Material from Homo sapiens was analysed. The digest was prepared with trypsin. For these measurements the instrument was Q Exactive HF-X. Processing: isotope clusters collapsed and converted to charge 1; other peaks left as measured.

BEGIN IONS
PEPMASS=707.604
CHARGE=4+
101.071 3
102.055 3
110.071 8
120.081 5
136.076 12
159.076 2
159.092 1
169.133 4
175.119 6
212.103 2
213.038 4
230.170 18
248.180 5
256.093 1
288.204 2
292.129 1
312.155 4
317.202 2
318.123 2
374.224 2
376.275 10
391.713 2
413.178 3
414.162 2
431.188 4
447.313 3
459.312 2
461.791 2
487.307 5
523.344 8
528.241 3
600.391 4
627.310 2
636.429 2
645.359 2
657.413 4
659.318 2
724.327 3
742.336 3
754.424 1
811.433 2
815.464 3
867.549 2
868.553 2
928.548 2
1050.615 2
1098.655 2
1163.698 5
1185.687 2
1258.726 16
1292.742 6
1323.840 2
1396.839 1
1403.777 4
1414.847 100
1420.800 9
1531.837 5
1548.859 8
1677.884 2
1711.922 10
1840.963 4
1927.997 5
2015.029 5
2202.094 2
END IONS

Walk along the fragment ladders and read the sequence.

Neutral precursor mass: 2826.387 Da, from m/z 707.604 at charge 4+.

y series, C-terminal end first, starting from the mass of water plus a proton (19.018):
y1 376.275: +357.257 = K(+229.16)
y2 523.344: +147.069 = F
y3 636.429: +113.085 = L/I
y 1050.615: +414.186 = an unassigned stretch
y 1163.698: +113.083 = L/I
y 1292.742: +129.044 = E
y 1420.800: +128.058 = Q
y 1548.859: +128.059 = Q
y 1711.922: +163.063 = Y
y 1840.963: +129.041 = E
y 1927.997: +87.034 = S
y 2015.029: +87.032 = S
From the end of the y ladder to the whole peptide (MH+): 812.37 = an unassigned stretch

b series, N-terminal residue first, counted from a proton (1.007):
b 431.188: +430.181 = an unassigned stretch
b 528.241: +97.053 = P
b 627.310: +99.069 = V
b 742.336: +115.026 = D

Across the two ladders, b 742.336 to the complement of y 2015.029: 71.04 = A

Result: (430.181 Da)PVDASSEYQQEL(414.186 Da)LFK[+229.1629], incomplete where a mass is shown. L stands for leucine or isoleucine, which have the same mass.

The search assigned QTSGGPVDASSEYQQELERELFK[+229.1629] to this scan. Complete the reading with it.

Gap 430.181 -> QTSGG (430.181)
Gap 414.186 -> ERE (414.186)
Its calculated mass is 2826.387 Da, and the precursor gives 2826.387.

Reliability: secure
Peak assignments:
- a1, 101.071
- immonium E, 102.055
- immonium F, 120.081
- immonium Y, 136.076
- b2-H2O, 212.103
- intact tag, 230.170
- int. PVD, 312.155
- y1, 376.275
- b5-H2O, 413.178
- b5-NH3, 414.162
- b5, 431.188
- y2, 523.344
- b6, 528.241
- b7, 627.310
- y3, 636.429
- b8-H2O, 724.327
- b8, 742.336
- y6, 1050.615
- y7, 1163.698
- y8, 1292.742
- y9-NH3, 1403.777
- y9, 1420.800
- y10-NH3, 1531.837
- y10, 1548.859
- y11, 1711.922
- y12, 1840.963
- y13, 1927.997
- y14, 2015.029